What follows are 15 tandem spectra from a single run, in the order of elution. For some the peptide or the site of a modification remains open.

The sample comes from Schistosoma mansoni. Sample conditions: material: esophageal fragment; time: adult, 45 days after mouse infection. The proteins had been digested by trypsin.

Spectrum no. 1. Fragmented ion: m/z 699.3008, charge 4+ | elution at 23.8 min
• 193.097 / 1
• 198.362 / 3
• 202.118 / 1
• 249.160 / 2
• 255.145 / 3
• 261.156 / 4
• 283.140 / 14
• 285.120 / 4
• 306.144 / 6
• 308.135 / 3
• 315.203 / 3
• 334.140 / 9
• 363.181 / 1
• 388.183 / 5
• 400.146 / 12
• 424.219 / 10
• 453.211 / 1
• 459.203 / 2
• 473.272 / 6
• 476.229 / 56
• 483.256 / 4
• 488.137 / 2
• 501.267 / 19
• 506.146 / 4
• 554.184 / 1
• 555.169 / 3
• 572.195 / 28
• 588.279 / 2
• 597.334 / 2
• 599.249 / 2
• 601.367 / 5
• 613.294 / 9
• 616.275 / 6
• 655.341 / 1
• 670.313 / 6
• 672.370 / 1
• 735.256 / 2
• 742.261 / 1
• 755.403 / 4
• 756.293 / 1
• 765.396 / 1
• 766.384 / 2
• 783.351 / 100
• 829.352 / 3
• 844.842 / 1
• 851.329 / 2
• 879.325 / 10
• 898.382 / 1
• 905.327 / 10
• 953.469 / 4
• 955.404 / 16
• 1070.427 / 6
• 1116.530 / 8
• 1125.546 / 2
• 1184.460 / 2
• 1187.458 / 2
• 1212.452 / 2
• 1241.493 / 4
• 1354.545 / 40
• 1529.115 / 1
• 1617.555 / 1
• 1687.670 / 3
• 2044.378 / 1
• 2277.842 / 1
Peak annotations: none made
Ranking: unknown

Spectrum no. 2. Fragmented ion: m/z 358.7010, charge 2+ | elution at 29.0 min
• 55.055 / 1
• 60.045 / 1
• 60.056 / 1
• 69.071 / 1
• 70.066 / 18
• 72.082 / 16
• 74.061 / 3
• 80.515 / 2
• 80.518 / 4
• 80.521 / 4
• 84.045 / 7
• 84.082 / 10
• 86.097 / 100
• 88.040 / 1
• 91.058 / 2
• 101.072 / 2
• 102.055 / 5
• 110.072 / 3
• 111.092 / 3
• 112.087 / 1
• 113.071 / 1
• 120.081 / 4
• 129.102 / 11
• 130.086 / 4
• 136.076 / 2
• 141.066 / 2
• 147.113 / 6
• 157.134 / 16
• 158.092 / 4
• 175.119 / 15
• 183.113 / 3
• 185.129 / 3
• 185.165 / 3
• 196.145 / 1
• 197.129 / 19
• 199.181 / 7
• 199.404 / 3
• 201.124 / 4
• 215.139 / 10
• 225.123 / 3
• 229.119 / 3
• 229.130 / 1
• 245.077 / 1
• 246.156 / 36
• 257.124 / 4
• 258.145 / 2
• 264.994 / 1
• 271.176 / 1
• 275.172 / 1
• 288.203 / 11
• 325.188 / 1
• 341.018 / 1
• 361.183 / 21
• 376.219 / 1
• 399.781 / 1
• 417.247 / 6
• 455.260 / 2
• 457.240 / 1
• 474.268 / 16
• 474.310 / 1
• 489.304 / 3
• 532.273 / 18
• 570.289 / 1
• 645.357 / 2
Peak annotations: none made
Ranking: unassigned

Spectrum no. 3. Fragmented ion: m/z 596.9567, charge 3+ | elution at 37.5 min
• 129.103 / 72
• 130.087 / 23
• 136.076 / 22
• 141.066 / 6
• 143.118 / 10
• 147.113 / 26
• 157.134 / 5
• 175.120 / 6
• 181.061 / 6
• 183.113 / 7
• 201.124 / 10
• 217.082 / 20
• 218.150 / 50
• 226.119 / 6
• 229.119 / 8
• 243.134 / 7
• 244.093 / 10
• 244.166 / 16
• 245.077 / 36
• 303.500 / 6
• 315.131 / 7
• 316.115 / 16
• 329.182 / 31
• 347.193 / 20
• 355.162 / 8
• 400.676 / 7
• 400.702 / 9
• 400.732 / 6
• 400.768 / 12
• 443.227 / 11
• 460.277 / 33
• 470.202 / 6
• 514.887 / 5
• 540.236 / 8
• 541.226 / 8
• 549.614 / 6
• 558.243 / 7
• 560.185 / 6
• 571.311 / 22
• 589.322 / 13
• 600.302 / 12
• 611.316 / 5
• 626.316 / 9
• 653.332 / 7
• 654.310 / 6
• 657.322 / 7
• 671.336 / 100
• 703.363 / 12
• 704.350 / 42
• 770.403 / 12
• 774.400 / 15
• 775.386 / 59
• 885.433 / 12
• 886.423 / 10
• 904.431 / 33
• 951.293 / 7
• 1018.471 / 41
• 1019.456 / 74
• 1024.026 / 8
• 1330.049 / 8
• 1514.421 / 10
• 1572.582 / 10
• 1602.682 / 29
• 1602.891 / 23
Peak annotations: none made
Ranking: unidentified
Some peaks fit a peptide that may have been co-isolated: LDKENAVDEADQLEAK [z=3] - y1 147.113, y2 218.150, b2 229.119, y3 347.193, y4 460.277, b5 600.302, b6 671.336, y6 703.363, b7 770.403, y7 774.400, b8 885.433, y9 1018.471

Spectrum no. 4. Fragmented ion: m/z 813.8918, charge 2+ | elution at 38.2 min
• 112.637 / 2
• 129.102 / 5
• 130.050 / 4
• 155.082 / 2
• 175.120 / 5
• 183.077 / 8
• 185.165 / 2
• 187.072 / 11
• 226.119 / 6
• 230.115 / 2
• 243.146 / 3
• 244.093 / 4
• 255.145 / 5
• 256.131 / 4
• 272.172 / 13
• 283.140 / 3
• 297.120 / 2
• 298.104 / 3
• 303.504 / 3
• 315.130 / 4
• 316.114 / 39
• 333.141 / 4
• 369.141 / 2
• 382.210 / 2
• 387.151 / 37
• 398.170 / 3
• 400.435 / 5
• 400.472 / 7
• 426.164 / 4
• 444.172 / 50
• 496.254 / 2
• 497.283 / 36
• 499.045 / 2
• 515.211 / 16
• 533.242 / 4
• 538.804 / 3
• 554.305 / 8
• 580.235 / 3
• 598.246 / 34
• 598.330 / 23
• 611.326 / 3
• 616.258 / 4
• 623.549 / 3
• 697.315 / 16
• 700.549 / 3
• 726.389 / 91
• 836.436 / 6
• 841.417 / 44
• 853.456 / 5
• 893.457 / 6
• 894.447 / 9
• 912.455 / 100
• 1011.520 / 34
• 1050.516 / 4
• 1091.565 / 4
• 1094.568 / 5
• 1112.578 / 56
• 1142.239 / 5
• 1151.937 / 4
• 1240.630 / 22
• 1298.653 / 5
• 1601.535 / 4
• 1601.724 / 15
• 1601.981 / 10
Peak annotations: none made
Ranking: not identified

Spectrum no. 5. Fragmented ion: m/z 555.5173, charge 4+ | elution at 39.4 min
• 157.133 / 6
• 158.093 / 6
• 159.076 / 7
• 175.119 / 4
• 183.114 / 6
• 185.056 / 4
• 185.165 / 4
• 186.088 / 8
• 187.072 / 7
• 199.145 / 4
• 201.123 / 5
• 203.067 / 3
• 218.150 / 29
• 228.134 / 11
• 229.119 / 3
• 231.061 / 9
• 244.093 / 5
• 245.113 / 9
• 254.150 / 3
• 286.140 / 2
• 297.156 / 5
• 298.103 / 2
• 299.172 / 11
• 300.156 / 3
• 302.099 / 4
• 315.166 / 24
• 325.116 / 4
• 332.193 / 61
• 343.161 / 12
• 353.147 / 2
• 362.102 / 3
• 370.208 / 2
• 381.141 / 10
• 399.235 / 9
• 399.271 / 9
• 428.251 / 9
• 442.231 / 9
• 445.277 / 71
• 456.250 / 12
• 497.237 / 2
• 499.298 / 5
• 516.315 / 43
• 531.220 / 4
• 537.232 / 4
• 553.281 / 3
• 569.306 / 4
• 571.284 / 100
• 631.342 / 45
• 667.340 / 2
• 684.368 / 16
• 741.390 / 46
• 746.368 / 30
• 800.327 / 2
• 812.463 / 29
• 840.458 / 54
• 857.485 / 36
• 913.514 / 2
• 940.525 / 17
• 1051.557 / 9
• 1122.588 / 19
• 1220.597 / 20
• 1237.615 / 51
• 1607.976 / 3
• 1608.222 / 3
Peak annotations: none made
Ranking: unknown

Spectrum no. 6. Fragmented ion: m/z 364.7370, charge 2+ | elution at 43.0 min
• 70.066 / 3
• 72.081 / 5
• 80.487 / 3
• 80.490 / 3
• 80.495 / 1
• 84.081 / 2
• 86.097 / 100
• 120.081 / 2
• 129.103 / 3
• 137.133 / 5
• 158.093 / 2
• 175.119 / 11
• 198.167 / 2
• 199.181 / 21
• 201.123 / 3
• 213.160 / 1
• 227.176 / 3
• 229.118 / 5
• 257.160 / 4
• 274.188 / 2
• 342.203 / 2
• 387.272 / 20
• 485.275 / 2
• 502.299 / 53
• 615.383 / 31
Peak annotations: none made
Ranking: not identified

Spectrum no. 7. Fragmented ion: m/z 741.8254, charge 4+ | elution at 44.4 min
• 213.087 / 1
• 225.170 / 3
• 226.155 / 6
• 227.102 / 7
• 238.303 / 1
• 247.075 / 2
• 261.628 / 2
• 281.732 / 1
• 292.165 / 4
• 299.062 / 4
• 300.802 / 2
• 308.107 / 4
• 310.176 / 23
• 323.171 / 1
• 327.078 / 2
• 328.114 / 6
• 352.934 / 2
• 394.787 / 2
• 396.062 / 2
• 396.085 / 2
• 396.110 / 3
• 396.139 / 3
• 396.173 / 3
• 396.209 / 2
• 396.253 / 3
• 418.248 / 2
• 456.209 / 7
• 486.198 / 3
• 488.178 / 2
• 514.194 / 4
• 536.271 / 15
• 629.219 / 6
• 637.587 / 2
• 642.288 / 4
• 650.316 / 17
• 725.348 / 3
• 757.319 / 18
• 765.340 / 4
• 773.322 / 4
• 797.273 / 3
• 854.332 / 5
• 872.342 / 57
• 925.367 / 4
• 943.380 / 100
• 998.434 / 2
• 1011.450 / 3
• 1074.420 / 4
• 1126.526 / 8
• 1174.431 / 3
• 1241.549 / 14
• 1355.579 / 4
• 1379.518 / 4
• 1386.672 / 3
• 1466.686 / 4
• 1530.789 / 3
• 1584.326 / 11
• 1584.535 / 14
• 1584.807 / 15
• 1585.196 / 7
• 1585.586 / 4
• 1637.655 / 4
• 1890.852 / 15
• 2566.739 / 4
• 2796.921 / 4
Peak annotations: internal-PD 213.087, b2 226.155, internal-PE 227.102, internal-MD 247.075, y2-H2O 292.165, y2 310.176, b3-H2O 323.171, internal-PDD 328.114, b4 456.209, internal-WDDA 488.178, internal-PDDW 514.194, y4 536.271, internal-PDDWD 629.219, b5 642.288, y5 650.316, b6 757.319, y6 765.340, b7-H2O 854.332, b7 872.342, b8-H2O 925.367, b8 943.380, y16²⁺ 1011.450, b9 1074.420, y11-NH3 1386.672, y15 1890.852
Ranking: {"KPDDWDDAMDGEWERPQKDNPEYK": "90%"}
Cleavages seen: 11 of 23; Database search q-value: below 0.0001

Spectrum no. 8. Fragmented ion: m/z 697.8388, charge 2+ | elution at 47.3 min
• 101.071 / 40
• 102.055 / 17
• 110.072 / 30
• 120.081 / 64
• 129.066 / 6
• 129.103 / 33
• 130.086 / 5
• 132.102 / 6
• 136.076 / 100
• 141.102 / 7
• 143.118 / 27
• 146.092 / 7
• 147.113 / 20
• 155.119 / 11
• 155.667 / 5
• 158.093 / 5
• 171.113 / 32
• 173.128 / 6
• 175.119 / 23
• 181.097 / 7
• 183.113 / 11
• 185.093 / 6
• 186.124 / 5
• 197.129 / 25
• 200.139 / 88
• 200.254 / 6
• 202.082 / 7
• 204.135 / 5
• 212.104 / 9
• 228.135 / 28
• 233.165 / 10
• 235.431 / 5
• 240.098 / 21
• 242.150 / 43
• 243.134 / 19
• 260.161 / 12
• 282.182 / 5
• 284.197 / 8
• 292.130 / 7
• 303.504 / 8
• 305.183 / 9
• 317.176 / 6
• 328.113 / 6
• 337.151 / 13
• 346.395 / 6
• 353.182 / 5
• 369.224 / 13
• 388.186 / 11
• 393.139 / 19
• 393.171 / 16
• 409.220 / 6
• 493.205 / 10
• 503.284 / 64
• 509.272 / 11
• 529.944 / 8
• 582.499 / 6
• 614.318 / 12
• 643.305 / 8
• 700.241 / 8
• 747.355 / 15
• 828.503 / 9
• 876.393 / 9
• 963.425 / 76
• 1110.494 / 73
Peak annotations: none made
Ranking: unknown
Some peaks fit a peptide that may have been co-isolated: IGIFSEDEPTTGK [z=2] - y1 147.113, b2 171.113, y2 204.135, b3 284.197, y3 305.183, y5 503.284, y7 747.355, y8 876.393, y9 963.425, y10 1110.494

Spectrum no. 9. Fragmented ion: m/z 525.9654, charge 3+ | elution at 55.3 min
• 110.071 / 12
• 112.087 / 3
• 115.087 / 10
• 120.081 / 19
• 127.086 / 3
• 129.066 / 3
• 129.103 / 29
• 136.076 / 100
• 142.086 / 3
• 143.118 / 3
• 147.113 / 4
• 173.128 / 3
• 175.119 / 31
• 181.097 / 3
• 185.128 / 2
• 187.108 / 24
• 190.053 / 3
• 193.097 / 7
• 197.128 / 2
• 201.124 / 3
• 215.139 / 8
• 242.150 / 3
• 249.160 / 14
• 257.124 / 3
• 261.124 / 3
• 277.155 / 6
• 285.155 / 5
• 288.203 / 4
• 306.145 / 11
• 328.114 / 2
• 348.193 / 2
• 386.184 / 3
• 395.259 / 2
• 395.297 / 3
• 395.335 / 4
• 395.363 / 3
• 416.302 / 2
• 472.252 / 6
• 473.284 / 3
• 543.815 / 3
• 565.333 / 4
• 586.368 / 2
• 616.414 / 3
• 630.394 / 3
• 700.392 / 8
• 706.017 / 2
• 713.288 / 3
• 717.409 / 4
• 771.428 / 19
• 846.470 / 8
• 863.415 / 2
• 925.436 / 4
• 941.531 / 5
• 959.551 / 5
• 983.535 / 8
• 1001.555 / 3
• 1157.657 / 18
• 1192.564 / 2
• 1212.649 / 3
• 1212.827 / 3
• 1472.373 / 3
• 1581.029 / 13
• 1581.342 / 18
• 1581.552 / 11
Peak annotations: imm. R-NH3 112.087, a2 115.087, internal-AG 129.066, imm. Y 136.076, y1 175.119, internal-LA 185.128, internal-LAG 242.150, internal-YL-CO 249.160, internal-AGAG 257.124, internal-YL 277.155, b3 306.145, internal-AYL 348.193, b5-H2O 472.252, y10²⁺ 543.815, y5-NH3 700.392, y6-NH3 771.428, y8-NH3 941.531, y11 1157.657
Ranking: {"AAYLAGAGIAC(+57.02)ILRR": "85%", "another sequence or form": "15%"}
Cleavages seen: 4 of 14; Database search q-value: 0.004
Apparently also in the isolation window: DVTFHPDDIVISEDVIKR [z=4] - y3 416.302, y5 630.394, y7 846.470, y8 959.551

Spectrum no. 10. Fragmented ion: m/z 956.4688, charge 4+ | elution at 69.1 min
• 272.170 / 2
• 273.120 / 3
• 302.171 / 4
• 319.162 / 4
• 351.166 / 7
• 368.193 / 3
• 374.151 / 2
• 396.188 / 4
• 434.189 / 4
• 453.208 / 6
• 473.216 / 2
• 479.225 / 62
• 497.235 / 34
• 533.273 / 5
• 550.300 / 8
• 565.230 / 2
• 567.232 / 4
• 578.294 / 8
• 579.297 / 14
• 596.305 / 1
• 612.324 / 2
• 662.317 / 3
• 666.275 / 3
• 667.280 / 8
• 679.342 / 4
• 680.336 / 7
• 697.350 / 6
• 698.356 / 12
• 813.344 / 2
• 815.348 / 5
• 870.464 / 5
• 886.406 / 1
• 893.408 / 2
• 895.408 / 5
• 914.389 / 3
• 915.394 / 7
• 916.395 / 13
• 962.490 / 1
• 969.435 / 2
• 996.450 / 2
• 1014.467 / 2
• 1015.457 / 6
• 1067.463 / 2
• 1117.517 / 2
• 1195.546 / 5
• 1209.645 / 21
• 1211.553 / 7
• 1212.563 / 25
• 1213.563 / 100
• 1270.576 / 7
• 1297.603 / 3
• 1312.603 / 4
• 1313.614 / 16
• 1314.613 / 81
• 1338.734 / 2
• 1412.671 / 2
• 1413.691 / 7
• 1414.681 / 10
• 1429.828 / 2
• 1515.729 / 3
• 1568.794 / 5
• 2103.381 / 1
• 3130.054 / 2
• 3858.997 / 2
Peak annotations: b3 374.151, b4 473.216, y7 870.464, b8 886.406, b9-H2O 969.435, y10 1209.645, b11-H2O 1213.563, b26²⁺ 1412.671, y28²⁺ 1568.794
Ranking: {"MNQVVDQATPFIVGSFTPDM(+15.99)GAYKPIEPEIVQER": "60%", "another sequence or form": "40%"}

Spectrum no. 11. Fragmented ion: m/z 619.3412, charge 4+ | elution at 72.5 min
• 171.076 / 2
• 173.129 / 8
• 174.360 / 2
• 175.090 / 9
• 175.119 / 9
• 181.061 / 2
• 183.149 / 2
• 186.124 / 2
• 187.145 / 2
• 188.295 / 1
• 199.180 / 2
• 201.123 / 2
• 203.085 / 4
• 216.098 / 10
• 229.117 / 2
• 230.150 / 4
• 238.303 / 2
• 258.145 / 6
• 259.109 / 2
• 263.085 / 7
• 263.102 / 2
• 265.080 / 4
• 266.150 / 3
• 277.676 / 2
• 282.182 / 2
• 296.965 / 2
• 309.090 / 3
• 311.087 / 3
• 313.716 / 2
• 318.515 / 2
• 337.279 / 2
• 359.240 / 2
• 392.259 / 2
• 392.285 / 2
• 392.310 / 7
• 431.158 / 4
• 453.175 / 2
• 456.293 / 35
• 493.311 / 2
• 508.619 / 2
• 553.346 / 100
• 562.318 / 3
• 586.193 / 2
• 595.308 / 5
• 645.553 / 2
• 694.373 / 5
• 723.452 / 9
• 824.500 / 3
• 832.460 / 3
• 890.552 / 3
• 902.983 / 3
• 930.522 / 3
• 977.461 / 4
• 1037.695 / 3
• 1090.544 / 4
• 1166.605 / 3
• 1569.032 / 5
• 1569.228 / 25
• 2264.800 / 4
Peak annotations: a2 175.090, y1 175.119, internal-GK 186.124, internal-DL-CO 201.123, b2 203.085, internal-DL 229.117, internal-TK 230.150, internal-FD 263.102, internal-PPA 266.150, internal-PAL 282.182, y3 359.240, y4 456.293, y5 553.346, y7 723.452, y8 824.500, b8 977.461, b9 1090.544
Ranking: {"AMTKFNHFLGKFDLTGIPPALR": "90%"}
Cleavages seen: 9 of 21; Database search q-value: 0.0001

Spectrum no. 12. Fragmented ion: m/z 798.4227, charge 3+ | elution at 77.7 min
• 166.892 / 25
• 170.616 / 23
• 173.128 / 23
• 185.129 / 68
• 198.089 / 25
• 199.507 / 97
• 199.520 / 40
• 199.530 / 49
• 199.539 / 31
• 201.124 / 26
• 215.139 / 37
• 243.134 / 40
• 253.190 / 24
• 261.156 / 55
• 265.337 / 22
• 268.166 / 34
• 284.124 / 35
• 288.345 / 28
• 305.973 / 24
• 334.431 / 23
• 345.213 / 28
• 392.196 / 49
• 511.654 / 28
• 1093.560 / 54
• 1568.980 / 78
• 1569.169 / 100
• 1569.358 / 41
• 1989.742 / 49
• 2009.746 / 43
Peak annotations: b2 185.129, y3 261.156, y4 392.196
Ranking: {"LALEATFINTNLSQQMLLMGGK": "60%", "another sequence or form": "40%"}

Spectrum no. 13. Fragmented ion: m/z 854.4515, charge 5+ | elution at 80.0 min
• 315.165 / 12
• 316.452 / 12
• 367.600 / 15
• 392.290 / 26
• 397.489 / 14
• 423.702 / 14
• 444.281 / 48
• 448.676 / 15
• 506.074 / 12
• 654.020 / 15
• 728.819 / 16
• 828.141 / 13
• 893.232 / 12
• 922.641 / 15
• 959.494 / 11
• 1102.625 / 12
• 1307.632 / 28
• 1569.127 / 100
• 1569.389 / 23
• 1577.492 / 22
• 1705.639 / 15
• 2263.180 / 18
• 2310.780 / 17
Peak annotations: none made
Ranking: unknown

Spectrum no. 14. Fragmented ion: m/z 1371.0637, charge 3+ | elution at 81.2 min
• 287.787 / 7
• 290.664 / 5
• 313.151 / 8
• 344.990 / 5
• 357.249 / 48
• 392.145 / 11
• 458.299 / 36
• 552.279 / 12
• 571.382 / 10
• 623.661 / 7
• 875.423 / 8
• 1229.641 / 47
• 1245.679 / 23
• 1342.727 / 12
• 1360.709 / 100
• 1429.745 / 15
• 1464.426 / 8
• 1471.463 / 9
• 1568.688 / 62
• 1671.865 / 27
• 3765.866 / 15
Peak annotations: internal-PNT 313.151, y3 357.249, b5 552.279, y5 571.382, y11 1229.641, b11 1245.679, y12 1342.727, b12 1360.709, y13 1429.745, y15 1671.865
Ranking: {"(-17.03)-QKPNTPLEQIIDPINSQSINLINQSINQQSNSTILPK": "90%"}
Cleavages seen: 9 of 36; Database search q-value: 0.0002

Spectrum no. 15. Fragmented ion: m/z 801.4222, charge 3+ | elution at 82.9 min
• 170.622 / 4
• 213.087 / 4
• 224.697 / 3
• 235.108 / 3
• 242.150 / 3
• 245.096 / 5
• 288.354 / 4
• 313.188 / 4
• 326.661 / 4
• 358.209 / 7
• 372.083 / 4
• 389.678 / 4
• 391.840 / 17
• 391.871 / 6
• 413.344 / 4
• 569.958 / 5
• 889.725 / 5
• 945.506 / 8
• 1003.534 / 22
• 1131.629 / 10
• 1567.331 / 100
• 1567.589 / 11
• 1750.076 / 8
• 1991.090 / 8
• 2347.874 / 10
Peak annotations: none made
Ranking: none found